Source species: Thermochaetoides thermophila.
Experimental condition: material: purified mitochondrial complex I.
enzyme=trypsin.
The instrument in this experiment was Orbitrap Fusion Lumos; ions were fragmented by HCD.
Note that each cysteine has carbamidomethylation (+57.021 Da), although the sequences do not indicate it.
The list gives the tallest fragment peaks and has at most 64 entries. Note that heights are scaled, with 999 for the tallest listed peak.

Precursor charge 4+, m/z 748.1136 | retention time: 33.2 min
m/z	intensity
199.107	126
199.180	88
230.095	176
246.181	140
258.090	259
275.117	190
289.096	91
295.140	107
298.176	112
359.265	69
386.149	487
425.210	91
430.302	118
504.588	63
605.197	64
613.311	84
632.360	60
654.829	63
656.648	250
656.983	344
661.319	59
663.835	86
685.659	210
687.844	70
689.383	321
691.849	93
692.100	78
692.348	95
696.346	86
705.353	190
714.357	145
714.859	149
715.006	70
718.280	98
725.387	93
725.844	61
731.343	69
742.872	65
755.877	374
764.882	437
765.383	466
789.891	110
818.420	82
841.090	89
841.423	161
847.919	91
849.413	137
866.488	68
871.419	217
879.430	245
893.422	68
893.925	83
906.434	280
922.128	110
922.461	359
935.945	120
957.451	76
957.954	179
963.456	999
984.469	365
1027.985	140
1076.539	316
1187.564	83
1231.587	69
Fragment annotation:
| m/z | ion |
|---|---|
| 963.456 | y10+ |
| 386.149 | int(PCQ) |
| 765.383 | b14++ isotope |
| 764.882 | b14++ |
| 755.877 | b14-H2O++ |
| 689.383 | y7+ |
| 1076.539 | y11+ |
| 906.434 | y9+ |
| 258.090 | int(PC) |
| 705.353 | b13-H2O++ |
| 230.095 | int(PC-CO) |
| 714.859 | b13++ isotope |
| 714.357 | b13++ |
| 246.181 | y2+ |
| 849.413 | y8+ |
| 199.107 | b2+ |
| 430.302 | y4+ |
| 298.176 | b3+ |
| 289.096 | int(CQ) |
| 425.210 | y8++ |
| 663.835 | b12++ |
| 613.311 | b11++ |
| 893.925 | b16++ isotope |
| 1187.564 | y12-NH3+ |
| 957.451 | b17++ |
| 731.343 | y14++ |
| 359.265 | y3+ |
| 893.422 | b16++ |
| 866.488 | b8+ |
| 654.829 | b12-H2O++ |
| 632.360 | y6+ |
Suggested sequence: TPVGKFHVQACTTTPCQLGGCGSDAIVK [confident, 99%]
Calculated monoisotopic mass: 2988.4256 Da
Bonds covered: 17 of 27
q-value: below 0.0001
Stretches of unproven order: T1-P2, G4-V8, Q9-C11, P15-C16, S23-D24, V27-K28